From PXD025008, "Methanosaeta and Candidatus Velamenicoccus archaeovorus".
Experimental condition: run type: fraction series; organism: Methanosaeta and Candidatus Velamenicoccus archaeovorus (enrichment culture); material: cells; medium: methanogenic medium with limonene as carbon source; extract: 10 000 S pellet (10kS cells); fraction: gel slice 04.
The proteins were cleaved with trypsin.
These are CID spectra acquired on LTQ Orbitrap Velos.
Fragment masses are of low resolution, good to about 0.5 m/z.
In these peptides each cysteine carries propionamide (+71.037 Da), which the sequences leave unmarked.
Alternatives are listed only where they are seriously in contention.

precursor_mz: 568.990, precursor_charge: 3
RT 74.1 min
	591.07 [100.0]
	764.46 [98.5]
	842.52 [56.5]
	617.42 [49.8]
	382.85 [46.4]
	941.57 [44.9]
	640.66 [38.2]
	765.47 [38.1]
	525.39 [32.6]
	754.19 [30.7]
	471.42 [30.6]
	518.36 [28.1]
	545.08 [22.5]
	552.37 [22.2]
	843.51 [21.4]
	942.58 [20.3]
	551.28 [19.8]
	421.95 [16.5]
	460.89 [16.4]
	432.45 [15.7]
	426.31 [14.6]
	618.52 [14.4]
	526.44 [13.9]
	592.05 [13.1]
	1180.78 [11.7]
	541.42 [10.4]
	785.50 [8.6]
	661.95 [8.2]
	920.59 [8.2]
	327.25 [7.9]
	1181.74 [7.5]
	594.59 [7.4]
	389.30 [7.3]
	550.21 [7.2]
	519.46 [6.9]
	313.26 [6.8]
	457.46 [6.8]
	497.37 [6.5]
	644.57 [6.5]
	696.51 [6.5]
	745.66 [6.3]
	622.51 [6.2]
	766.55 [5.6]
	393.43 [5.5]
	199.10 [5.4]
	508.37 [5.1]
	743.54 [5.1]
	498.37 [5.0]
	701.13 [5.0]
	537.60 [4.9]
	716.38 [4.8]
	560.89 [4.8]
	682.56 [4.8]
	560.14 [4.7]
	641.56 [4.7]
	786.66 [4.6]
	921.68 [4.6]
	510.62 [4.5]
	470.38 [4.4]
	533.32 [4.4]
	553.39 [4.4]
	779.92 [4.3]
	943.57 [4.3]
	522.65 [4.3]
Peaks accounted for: y3 +LEK (389.30), y4 +E (518.36), y5 +V (617.42), y6 +F (764.46), y6 2+ (382.85), y7 2+ +V (432.45), y8 +G (920.59), y8 2+ (460.89), y10 +PY (1180.78), y10 2+ (591.07), y11 2+ +V (640.66), y13 2+ +NI (754.19), b2 +VV (199.10), b3 +N (313.26), b4 +I (426.31), b5 +V (525.39), b6 +P (622.51), b7 +Y (785.50), b7 2+ (393.43), b8 +G (842.52), b8 2+ (421.95), b9 +V (941.57), b9 2+ (471.42), b10 2+ +F (545.08), b14 2+ (779.92), y9-H2O 2+ (533.32), b5-NH3 (508.37), a5 (497.37), y4 iso1 (519.46), b5 iso1 (526.44), y5 iso1 (618.52), y6 iso1 (765.47), b7 iso1 (786.66), b8 iso1 (843.51), y8 iso1 (921.68), b9 iso1 (942.58), y10 iso1 (1181.74)
Suggested sequence: VVNIVPYGVFVELEK (secure, 99%)
Molecular formula: C82H129N17O22 | Calculated mass: 1703.9498 Da | Share of listed intensity explained: 82% | Backbone bonds with an ion: 12 of 14 | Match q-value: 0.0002 | Neutral mass: 1703.948 Da